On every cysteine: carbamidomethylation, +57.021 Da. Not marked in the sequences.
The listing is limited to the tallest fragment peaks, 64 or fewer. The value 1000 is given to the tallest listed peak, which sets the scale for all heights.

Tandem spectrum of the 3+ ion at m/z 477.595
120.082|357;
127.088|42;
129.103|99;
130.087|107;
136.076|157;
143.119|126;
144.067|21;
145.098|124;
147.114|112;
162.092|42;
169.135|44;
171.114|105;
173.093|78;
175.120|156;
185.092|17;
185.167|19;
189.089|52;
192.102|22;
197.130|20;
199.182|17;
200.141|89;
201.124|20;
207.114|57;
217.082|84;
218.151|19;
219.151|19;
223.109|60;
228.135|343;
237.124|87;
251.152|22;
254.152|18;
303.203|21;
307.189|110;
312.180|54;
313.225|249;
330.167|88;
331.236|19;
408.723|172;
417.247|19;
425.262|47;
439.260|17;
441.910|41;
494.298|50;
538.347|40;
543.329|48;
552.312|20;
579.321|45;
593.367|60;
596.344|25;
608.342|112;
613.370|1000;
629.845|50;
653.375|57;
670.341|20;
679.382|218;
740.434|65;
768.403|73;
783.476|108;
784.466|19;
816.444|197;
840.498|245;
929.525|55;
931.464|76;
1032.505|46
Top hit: ATTDLLHAGFTGVK
Est. probability: 0.99
Molecular formula: C64H103N17O20
Intensity explained: 31%
Order not shown by the fragments: A1-T2, D4-L5, G9-T11, G12-V13
Explained peaks: 120.08: imm F, 129.10: y1-H2O, 130.09: y1-NH3, 145.10: a2, 147.11: y1, 173.09: b2, 303.20: y3, 330.17: internal-TDL, 408.72: y8++, 579.32: y11++, 608.34: y6, 629.85: y12++, 679.38: y7, 816.44: y8, 929.53: y9

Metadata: The sample was prepared from Arabidopsis thaliana. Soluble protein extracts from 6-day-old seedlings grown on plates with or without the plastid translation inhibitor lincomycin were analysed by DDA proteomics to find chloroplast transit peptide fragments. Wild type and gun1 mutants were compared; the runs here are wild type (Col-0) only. Protein cleavage by trypsin. Spectrometer: Q Exactive.